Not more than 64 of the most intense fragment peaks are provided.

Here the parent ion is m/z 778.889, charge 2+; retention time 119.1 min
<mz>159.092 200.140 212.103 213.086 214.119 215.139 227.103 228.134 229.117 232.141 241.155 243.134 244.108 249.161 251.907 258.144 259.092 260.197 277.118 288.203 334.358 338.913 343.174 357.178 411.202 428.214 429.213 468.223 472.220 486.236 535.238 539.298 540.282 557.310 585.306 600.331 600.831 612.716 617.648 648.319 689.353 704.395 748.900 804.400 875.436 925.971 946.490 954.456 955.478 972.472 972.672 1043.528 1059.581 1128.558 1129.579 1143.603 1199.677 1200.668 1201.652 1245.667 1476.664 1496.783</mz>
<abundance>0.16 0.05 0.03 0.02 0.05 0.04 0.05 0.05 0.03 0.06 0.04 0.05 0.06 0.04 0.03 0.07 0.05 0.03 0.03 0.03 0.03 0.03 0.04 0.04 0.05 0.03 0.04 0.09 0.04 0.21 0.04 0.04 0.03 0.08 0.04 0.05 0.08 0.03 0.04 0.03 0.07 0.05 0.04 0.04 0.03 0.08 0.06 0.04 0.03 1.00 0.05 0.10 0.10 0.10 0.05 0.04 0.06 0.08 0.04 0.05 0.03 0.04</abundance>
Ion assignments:
159.092	imm W
215.139	a2
232.141	y2
243.134	b2
244.108	internal WG
343.174	internal WGV
357.178	internal LQD
411.202	b3-H2O
429.213	b3
468.223	b4-H2O
486.236	b4
557.310	a5
585.306	b5
689.353	y6
804.400	y7
875.436	y8
954.456	y9-H2O
972.472	y9
1128.558	y11
Ranked matches:
* ELWGVPADTLQDGR (confidence 0.99)
PTMs: none
Formula: C68H105N19O23
Theoretical neutral mass: 1555.7631 Da
Observed mass: 1555.763 Da

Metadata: The biological material was derived from Aquifex aeolicus. Protein cleavage by trypsin. Spectra from Q Exactive, fragmentation method HCD.